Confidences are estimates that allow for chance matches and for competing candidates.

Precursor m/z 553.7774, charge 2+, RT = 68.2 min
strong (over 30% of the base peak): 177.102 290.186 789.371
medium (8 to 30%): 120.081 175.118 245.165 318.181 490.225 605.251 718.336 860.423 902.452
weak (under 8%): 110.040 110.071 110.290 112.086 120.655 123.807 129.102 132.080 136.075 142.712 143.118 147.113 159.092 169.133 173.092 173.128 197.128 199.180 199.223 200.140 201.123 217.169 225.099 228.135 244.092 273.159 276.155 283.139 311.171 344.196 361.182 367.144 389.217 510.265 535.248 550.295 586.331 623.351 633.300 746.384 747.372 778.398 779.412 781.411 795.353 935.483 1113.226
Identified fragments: [(175.12, "y1"), (361.18, "y3"), (490.23, "y4"), (605.25, "y5"), (718.34, "y6"), (789.37, "y7"), (902.45, "y8"), (318.18, "b2"), (389.22, "b3"), (177.10, "a1"), (290.19, "a2"), (112.09, "R-NH3 immonium"), (120.08, "F immonium")]
Hits:
1) (+57.02)-FLALDEADR [0.85]
2) something unlisted [0.15]
Modified residues: carbamidomethylation on the N-terminus
Monoisotopic mass: 1105.5404 Da
Precursor error: -0.1 ppm
Matched intensity: 68%
Bond coverage: 7 of 8

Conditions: The sample is from Arabidopsis thaliana. Recorded for this sample: genotype: PRR9:PRR9-GFP transgenic; material: seedlings; treatment: blue light 40 µmol m-2 s-1; time: 5 h blue light from ZT0 (ZT5); medium: MS medium with 3% sucrose; extract: GFP-Trap immunoprecipitation of PRR9-GFP, on-bead trypsin digest. Enzymatic digestion was performed using trypsin. These are HCD spectra acquired on Orbitrap Fusion Lumos.